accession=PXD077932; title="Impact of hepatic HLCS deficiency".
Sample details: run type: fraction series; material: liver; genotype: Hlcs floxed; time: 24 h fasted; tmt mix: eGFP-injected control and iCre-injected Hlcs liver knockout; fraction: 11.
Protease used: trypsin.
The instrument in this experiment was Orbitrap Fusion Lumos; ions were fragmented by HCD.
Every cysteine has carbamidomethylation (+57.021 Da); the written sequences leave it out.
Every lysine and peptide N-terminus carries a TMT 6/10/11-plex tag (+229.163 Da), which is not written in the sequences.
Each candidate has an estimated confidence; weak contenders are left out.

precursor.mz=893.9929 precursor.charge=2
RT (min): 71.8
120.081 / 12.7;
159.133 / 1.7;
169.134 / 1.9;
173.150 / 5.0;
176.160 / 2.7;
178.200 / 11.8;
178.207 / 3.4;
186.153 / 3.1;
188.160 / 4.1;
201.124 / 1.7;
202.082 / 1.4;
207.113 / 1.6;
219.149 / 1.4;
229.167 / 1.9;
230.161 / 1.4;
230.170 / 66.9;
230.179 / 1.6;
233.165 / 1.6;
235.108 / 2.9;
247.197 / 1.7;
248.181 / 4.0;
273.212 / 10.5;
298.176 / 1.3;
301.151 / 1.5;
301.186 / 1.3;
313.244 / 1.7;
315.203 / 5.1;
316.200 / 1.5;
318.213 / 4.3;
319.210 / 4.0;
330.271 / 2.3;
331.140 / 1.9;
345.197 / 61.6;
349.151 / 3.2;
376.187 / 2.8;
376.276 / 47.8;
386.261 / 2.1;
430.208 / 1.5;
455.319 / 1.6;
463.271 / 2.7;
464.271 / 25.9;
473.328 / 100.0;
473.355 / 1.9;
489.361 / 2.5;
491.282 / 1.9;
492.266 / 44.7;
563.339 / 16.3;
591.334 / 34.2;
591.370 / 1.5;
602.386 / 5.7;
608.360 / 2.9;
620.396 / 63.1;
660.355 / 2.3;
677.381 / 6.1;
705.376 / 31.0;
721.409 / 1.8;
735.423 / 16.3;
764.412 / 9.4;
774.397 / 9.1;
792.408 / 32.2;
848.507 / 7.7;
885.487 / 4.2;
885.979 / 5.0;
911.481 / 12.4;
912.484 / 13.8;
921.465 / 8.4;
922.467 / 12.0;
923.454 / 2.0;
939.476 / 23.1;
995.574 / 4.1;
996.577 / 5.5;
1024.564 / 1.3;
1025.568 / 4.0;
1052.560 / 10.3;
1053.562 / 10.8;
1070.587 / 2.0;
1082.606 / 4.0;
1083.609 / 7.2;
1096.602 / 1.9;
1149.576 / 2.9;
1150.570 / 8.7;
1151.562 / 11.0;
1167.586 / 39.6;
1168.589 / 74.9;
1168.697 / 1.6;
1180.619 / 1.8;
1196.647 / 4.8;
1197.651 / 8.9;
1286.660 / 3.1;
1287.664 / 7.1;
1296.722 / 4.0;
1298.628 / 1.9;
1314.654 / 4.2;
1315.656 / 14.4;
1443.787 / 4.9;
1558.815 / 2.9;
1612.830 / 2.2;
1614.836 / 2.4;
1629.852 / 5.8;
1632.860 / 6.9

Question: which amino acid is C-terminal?
Lysine, written K.

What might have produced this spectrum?
DFVNSFIDFPK (99%)

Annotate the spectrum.
| m/z | ion |
|---|---|
| 376.276 | y1 |
| 473.328 | y2 |
| 620.396 | y3 |
| 735.423 | y4 |
| 848.507 | y5 |
| 995.574 | y6 |
| 1082.606 | y7 |
| 1196.647 | y8 |
| 345.197 | b1 |
| 492.266 | b2 |
| 591.334 | b3 |
| 705.376 | b4 |
| 792.408 | b5 |
| 939.476 | b6 |
| 1052.560 | b7 |
| 1167.586 | b8 |
| 1314.654 | b9 |
| 455.319 | y2-H2O |
| 602.386 | y3-H2O |
| 774.397 | b5-H2O |
| 921.465 | b6-H2O |
| 1149.576 | b8-H2O |
| 1150.570 | b8-NH3 |
| 464.271 | a2 |
| 563.339 | a3 |
| 677.381 | a4 |
| 764.412 | a5 |
| 911.481 | a6 |
| 1024.564 | a7 |
| 1286.660 | a9 |
| 885.487 | precursor-NH3 2+ |
| 202.082 | int(NS) |
| 207.113 | int(SF-CO) |
| 235.108 | int(SF) |
| 301.151 | int(VNS) |
| 331.140 | int(NSF-H2O) |
| 349.151 | int(NSF) |
| 376.187 | int(FID) |
| 120.081 | imm(F) |
| 230.170 | whole tag |
| 912.484 | a6 isotope |
| 1053.562 | b7 isotope |

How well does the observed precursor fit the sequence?
Calculated m/z 893.9926 implies an error of +0.3 ppm.

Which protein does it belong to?
Enoyl-CoA delta isomerase 2 (Eci2, Q9WUR2), residues 223 to 233.

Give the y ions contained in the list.
y1, y2, y3, y4, y5, y6, y7 and y8.